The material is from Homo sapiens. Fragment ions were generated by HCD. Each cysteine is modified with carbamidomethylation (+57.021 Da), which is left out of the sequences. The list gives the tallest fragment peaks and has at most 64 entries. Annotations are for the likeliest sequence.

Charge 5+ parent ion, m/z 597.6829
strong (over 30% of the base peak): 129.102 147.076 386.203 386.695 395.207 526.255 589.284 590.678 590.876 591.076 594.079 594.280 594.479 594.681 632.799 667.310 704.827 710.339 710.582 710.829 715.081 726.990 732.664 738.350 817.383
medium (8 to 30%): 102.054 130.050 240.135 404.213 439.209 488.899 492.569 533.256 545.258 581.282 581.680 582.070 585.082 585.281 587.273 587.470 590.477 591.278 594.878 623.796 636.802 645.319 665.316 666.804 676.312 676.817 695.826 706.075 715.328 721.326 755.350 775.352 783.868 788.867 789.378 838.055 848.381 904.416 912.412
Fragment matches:
102.054 imm(E)
129.102 b2++
130.050 y1-NH3
147.076 y1
386.203 y3-H2O
386.695 y6-NH3++
395.207 y6++
404.213 y3
492.569 y12+++
526.255 y13+++
533.256 y4
545.258 y14+++
589.284 b11++
594.079 p-H2O^5
594.280 p-NH3^5
594.479 p-NH3^5 isotope
594.681 p-NH3^5 2nd isotope
594.878 p-NH3^5 3rd isotope
623.796 b12-H2O++
632.799 b12++
636.802 y10-NH3++
645.319 y10++
667.310 b13-H2O++
676.312 b13++
676.817 b13++ isotope
695.826 b14-H2O++
704.827 b14++
732.664 b21+++
738.350 y12++
755.350 b15++
775.352 b22+++
783.868 b16++
788.867 y13++
817.383 y14++
848.381 b17++
904.416 y16++
912.412 b18++
Peptide matches:
  KKM(ox)ASEREGSGSSGTGEQKEDQKEEKQ, very high
PTMs: oxidation on M3 | Chemical formula: C117H198N38O51S | Error: -0.3 ppm | Bonds covered: 14 of 26 | Protein match: Stress-70 protein, mitochondrial (HSPA9, P38646) | Taxon: Homo sapiens